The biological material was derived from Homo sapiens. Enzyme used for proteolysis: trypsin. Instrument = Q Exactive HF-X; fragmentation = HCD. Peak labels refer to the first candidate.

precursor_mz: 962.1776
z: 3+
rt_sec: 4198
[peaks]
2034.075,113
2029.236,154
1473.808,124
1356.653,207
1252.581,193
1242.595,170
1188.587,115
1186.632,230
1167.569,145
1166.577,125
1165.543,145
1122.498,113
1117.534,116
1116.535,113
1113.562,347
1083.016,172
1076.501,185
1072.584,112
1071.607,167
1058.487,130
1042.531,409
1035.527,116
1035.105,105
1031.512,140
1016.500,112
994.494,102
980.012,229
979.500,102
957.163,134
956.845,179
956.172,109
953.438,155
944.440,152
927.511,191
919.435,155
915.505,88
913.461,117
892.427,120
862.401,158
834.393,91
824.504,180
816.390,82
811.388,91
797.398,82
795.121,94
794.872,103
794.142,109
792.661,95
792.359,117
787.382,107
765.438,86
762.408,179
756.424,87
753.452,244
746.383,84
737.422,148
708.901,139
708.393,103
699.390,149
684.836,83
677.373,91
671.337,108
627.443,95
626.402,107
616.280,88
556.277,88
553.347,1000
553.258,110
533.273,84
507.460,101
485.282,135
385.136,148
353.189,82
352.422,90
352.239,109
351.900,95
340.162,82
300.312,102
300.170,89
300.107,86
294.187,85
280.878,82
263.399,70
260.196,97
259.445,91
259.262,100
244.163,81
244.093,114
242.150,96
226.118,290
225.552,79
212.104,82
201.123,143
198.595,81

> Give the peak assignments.
201.123,b2
553.347,y5
699.390,b12-H2O 2+
708.393,b12 2+
708.901,b12 2+ iso1
753.452,y7
756.424,b13-NH3 2+
762.408,b6
824.504,y8
927.511,y9
956.172,precursor-H2O 3+
979.500,b17 2+
1042.531,y10
1071.607,b9
1113.562,y11
1166.577,b21 2+
1186.632,b10
1242.595,y12
1356.653,y13

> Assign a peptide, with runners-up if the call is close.
VTLEYRPVIDKTLNEADCATVPPAIR, confident

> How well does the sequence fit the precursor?
Computed m/z 962.1794, giving -1.9 ppm error.

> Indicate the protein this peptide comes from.
Succinate dehydrogenase [ubiquinone] flavoprotein subunit, mitochondrial (SDHA, P31040), residues 637 to 662.